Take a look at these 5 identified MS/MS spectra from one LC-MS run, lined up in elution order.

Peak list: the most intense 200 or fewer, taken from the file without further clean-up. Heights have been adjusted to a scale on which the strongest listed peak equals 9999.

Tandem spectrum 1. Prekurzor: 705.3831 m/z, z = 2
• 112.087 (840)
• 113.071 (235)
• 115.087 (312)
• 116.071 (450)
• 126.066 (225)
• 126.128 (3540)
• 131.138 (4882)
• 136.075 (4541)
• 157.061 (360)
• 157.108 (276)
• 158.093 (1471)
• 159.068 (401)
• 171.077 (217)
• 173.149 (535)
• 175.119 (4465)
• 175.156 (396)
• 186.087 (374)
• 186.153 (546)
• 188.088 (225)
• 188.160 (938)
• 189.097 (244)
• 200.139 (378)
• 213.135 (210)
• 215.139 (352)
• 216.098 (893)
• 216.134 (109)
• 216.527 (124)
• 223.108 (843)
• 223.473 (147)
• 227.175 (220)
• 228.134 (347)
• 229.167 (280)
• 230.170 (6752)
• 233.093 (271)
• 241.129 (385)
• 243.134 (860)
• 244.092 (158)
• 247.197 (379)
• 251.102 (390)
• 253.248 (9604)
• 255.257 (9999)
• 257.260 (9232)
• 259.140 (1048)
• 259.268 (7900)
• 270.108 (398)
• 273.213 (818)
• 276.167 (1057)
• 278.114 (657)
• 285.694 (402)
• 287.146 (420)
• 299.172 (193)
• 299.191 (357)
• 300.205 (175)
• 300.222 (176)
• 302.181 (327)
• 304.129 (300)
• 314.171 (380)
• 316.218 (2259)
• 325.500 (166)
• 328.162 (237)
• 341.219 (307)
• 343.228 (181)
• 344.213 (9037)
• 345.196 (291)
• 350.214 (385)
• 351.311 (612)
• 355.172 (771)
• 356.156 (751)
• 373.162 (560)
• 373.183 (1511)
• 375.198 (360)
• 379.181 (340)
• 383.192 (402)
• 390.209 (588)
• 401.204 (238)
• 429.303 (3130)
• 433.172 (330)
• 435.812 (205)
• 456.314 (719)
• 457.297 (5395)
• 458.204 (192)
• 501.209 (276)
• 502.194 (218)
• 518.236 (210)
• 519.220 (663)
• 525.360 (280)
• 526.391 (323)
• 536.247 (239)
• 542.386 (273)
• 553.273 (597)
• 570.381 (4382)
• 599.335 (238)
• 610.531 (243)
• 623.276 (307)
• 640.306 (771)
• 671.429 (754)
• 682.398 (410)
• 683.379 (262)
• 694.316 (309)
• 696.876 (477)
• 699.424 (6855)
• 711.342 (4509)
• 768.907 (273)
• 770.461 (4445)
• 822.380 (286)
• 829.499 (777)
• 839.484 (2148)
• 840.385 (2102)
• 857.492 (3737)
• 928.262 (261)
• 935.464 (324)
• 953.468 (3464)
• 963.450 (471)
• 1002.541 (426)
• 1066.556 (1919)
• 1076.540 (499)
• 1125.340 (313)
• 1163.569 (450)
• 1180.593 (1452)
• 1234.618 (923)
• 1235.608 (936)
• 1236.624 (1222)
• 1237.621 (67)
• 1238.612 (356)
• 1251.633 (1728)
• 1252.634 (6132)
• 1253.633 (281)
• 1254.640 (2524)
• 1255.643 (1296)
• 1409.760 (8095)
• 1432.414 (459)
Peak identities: 175.119 is y1 | 276.167 is y2 | 390.209 is y3 | 553.273 is y4 | 640.306 is y5 | 711.342 is y6 | 840.385 is y7 | 953.468 is y8 | 1066.556 is y9 | 344.213 is b1 | 457.297 is b2 | 570.381 is b3 | 699.424 is b4 | 770.461 is b5 | 857.492 is b6 | 157.108 is y1-18 | 158.093 is y1-17 | 259.140 is y2-17 | 373.183 is y3-17 | 536.247 is y4-17 | 623.276 is y5-17 | 694.316 is y6-17 | 822.380 is y7-18 | 935.464 is y8-18 | 682.398 is b4-17 | 839.484 is b6-18 | 1002.541 is b7-18 | 316.218 is a1 | 429.303 is a2 | 542.386 is a3 | 671.429 is a4 | 829.499 is a6 | 696.876 is precursor-17(2+) | 1409.760 is precursor | 215.139 is internal-LE-28 | 216.098 is internal-NT | 223.108 is internal-SY-28 | 227.175 is internal-IL | 233.093 is internal-SY-18 | 243.134 is internal-LE | 251.102 is internal-SY | 278.114 is internal-YN | 314.171 is internal-LEA | 401.204 is internal-LEAS | 112.087 is R-17 immonium | 136.075 is Y immonium | 230.170 is intact tag | 126.128 is tag reporter | 131.138 is tag reporter
Sequence: (+229.16)-NILEASYNTR (prob. 99%)
Calculated monoisotopic mass: 1408.7513 Da | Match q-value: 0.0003

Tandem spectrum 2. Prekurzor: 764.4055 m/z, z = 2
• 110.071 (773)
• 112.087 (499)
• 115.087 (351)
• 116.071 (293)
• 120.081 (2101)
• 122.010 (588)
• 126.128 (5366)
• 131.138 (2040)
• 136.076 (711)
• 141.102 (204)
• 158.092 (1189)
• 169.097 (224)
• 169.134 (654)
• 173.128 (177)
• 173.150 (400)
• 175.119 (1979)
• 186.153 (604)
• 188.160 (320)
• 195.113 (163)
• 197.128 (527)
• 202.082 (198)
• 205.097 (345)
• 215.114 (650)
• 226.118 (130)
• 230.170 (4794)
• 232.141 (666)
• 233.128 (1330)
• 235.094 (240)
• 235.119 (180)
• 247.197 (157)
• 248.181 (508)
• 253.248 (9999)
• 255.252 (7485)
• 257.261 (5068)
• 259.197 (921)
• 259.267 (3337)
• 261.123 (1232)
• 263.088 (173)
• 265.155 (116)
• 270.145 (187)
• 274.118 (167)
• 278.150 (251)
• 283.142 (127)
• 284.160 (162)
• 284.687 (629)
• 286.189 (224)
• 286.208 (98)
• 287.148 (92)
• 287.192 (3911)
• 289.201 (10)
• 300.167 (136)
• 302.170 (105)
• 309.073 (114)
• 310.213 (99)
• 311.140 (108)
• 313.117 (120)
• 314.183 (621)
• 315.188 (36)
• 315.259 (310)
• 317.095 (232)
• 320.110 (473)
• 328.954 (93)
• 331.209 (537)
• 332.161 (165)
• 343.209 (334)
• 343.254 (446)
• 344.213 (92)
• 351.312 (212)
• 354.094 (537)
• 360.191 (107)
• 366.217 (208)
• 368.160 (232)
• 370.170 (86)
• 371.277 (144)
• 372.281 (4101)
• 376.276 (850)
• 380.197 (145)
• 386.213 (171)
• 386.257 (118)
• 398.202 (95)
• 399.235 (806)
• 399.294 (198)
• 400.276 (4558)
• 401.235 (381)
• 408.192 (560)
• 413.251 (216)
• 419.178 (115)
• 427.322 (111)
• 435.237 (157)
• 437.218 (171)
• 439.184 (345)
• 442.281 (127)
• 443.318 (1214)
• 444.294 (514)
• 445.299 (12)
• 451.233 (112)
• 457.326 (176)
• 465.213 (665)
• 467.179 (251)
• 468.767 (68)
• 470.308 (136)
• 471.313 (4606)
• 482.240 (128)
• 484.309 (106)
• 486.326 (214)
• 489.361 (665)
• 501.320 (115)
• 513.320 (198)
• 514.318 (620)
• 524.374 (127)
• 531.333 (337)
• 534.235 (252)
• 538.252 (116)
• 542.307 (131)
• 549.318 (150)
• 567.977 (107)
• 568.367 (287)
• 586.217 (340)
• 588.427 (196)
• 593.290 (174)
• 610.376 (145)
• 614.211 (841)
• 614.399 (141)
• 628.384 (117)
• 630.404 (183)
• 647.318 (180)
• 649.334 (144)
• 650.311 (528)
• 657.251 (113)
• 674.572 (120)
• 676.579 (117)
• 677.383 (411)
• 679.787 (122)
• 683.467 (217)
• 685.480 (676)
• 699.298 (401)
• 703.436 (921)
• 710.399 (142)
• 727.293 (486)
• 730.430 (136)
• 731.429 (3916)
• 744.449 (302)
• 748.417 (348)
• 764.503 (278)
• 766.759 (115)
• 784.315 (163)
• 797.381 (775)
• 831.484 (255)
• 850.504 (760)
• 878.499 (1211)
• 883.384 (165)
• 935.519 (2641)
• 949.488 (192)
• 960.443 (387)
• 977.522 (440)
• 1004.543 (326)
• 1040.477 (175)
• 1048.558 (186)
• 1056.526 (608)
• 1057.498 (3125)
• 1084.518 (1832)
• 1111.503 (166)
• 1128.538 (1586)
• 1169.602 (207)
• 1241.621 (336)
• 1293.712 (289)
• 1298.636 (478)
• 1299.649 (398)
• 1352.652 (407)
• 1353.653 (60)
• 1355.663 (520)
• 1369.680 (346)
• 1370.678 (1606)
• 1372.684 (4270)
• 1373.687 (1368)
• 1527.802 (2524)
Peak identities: 175.119 is y1 | 232.141 is y2 | 331.209 is y3 | 444.294 is y4 | 593.290 is y5 | 650.311 is y6 | 797.381 is y7 | 960.443 is y8 | 1057.498 is y9 | 1128.538 is y10 | 1241.621 is y11 | 287.192 is b1 | 400.276 is b2 | 471.313 is b3 | 568.367 is b4 | 731.429 is b5 | 878.499 is b6 | 935.519 is b7 | 1084.518 is b8 | 158.092 is y1-17 | 215.114 is y2-17 | 314.183 is y3-17 | 1040.477 is y9-17 | 1111.503 is y10-17 | 259.197 is a1 | 372.281 is a2 | 443.318 is a3 | 703.436 is a5 | 850.504 is a6 | 1056.526 is a8 | 1527.802 is precursor | 320.110 is internal-GC[+45.9877]I | 332.161 is internal-APY | 354.094 is internal-FGC[+45.9877] | 368.160 is internal-YFG | 408.192 is internal-PYF | 419.178 is internal-GC[+45.9877]IV | 465.213 is internal-PYFG | 467.179 is internal-FGC[+45.9877]I | 614.211 is internal-PYFGC[+45.9877] | 727.293 is internal-PYFGC[+45.9877]I | 112.087 is R-17 immonium | 120.081 is F immonium | 136.076 is Y immonium | 230.170 is intact tag | 126.128 is tag reporter | 131.138 is tag reporter | 315.188 is y3-17+i | 445.299 is y4+i
Sequence: [+229.1629]-GLAPYFGC[+45.9877]IVGR (prob. 90%)
Protein's organism: Pisum sativum

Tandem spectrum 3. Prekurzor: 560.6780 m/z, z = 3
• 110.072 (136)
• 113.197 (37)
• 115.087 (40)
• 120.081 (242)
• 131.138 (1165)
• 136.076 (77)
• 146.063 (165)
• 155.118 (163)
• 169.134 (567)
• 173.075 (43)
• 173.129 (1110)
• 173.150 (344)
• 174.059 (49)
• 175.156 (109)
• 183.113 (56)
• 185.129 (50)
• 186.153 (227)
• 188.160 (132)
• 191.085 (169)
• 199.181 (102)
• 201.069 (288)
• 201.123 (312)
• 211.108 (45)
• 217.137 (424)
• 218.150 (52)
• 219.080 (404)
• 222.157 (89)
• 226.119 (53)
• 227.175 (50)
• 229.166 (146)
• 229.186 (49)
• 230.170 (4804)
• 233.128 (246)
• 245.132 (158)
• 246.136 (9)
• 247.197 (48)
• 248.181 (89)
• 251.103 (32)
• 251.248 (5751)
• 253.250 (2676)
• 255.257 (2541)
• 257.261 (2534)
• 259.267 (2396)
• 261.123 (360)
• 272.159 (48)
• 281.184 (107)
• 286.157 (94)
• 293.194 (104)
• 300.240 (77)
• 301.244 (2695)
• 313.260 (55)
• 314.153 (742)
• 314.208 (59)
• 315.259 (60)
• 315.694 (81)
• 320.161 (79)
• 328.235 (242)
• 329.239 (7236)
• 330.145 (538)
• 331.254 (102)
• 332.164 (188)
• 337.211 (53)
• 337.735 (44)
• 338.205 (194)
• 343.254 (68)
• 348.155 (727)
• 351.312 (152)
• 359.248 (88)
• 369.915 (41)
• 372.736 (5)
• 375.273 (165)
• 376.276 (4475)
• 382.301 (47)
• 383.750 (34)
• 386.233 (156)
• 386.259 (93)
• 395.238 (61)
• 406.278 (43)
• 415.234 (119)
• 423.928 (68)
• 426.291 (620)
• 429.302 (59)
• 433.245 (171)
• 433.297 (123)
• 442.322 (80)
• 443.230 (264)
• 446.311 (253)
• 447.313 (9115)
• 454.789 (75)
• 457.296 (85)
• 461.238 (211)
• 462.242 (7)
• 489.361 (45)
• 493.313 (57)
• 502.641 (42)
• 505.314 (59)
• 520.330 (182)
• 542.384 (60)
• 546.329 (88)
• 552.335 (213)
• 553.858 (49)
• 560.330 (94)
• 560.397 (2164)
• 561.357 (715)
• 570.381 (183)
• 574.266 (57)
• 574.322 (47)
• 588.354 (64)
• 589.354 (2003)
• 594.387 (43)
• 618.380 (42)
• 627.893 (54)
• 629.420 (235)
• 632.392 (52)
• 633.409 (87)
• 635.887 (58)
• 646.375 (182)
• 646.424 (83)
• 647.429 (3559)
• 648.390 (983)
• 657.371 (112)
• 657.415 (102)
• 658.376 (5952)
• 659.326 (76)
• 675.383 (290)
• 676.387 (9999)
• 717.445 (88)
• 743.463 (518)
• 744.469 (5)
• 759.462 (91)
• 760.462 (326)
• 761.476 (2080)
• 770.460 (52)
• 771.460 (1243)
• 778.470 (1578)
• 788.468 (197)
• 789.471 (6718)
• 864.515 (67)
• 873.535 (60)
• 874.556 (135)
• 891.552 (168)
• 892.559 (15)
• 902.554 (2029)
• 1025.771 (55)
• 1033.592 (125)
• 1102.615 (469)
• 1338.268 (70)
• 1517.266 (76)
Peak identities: 376.276 is y1 | 447.313 is y2 | 647.429 is y4 | 778.470 is y5 | 891.552 is y6 | 329.239 is b1 | 426.291 is b2 | 589.354 is b3 | 676.387 is b4 | 789.471 is b5 | 902.554 is b6 | 1033.592 is b7 | 359.248 is y1-17 | 429.302 is y2-18 | 542.384 is y3-18 | 629.420 is y4-18 | 760.462 is y5-18 | 873.535 is y6-18 | 658.376 is b4-18 | 771.460 is b5-18 | 1102.615 is b8-18 | 301.244 is a1 | 648.390 is a4 | 761.476 is a5 | 874.556 is a6 | 173.129 is internal-SI-28 | 183.113 is internal-SI-18 | 185.129 is internal-LA | 191.085 is internal-MS-28 | 199.181 is internal-IL-28 | 201.069 is internal-MS-18 | 201.123 is internal-SI | 217.137 is internal-LM-28 | 219.080 is internal-MS | 227.175 is internal-IL | 233.128 is internal-PY-28 | 245.132 is internal-LM | 251.103 is internal-YS | 261.123 is internal-PY | 272.159 is internal-SLA | 314.153 is internal-LMS-18 | 314.208 is internal-SIL | 330.145 is internal-PYS-18 | 332.164 is internal-LMS | 348.155 is internal-PYS | 461.238 is internal-PYSI | 574.322 is internal-PYSIL | 136.076 is Y immonium | 230.170 is intact tag | 131.138 is tag reporter | 246.136 is internal-LM+i | 462.242 is internal-PYSI+i | 892.559 is y6+i
Sequence: (+229.16)-VPYSILMSLAK(+229.16) (prob. 99%)
Calculated monoisotopic mass: 1679.0097 Da | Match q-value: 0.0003 | Protein's organism: Pisum sativum

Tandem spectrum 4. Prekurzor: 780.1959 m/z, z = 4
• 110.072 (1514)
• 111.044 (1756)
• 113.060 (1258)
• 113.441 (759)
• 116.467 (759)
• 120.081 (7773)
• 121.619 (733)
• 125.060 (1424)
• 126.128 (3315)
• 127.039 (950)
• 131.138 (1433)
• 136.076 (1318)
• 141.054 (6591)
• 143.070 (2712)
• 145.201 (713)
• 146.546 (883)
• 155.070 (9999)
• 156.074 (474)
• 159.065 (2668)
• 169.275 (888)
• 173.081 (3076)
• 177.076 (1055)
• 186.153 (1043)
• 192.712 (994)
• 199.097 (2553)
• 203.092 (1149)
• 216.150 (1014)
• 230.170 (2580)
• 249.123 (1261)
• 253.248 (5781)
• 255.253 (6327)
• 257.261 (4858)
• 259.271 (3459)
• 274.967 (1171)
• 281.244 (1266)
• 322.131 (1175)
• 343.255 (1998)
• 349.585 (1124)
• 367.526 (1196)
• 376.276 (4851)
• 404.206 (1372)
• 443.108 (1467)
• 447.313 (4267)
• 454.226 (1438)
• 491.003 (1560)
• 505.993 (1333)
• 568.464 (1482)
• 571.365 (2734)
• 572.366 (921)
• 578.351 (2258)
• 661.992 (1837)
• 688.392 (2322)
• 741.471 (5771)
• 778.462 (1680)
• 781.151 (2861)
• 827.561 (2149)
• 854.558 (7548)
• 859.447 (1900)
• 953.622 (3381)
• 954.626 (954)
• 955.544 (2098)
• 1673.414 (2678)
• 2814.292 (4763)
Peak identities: 376.276 is y1 | 447.313 is y2 | 578.351 is y3 | 778.462 is y5 | 343.255 is b1 | 571.365 is b3 | 741.471 is b5 | 854.558 is b6 | 953.622 is b7 | 454.226 is internal-PIQD | 120.081 is F immonium | 230.170 is intact tag | 126.128 is tag reporter | 131.138 is tag reporter | 572.366 is b3+i | 954.626 is b7+i
Sequence: (+229.16)-LIDLGLVFTPIQDAITEAAESLMAK(+229.16) (prob. 90%)
Calculated monoisotopic mass: 3116.7449 Da | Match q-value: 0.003 | Protein's organism: Pisum sativum

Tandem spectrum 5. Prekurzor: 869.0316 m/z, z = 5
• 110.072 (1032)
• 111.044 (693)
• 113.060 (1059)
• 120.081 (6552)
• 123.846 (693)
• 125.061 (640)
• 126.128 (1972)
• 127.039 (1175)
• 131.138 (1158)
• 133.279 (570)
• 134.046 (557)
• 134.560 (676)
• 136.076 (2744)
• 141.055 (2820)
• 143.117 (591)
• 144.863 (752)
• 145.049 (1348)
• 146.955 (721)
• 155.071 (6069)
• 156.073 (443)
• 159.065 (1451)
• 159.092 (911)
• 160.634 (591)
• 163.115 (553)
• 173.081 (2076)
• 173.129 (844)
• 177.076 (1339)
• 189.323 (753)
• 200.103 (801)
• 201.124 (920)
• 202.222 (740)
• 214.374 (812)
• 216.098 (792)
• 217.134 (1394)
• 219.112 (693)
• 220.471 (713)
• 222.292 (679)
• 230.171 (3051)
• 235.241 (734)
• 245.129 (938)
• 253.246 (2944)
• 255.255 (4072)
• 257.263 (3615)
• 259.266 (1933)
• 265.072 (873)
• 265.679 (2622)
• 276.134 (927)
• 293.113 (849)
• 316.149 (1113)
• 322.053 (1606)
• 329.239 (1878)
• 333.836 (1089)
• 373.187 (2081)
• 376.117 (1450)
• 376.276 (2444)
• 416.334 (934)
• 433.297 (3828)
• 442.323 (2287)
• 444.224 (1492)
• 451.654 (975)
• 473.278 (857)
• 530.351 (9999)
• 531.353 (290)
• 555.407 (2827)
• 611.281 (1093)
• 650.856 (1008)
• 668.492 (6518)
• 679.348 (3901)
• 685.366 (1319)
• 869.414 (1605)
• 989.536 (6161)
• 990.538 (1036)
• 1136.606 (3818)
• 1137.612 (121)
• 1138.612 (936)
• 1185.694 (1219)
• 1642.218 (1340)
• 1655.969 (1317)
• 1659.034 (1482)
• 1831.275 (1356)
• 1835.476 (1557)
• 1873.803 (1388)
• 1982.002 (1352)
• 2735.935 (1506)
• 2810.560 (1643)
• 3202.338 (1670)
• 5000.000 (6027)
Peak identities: 376.276 is y1 | 433.297 is y2 | 530.351 is y3 | 265.679 is y3(2+) | 679.348 is y4 | 329.239 is b1 | 442.323 is b2 | 555.407 is b3 | 668.492 is b4 | 989.536 is b7 | 1136.606 is b8 | 276.134 is internal-AFG | 316.149 is internal-TVD | 322.053 is internal-C[+45.9877]GD | 373.187 is internal-PFQ | 376.117 is internal-MED | 444.224 is internal-PFQA | 685.366 is internal-PFQALQ | 120.081 is F immonium | 136.076 is Y immonium | 230.171 is intact tag | 126.128 is tag reporter | 131.138 is tag reporter | 531.353 is y3+i | 990.538 is b7+i | 1137.612 is b8+i
Sequence: [+229.1629]-VLLLC[+45.9877]GDFMEDYEAMVPFQALQAFGITVDAVC[+45.9877]PGK[+229.1629] (prob. 90%)
Protein's organism: Pisum sativum

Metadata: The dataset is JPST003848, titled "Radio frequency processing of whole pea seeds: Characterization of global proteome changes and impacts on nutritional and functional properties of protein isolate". Organism of origin: Lathyrus oleraceus subsp. oleraceus. Experimental condition: material: seed protein isolate. The sample was digested using trypsin. Acquisition was done on Q Exactive.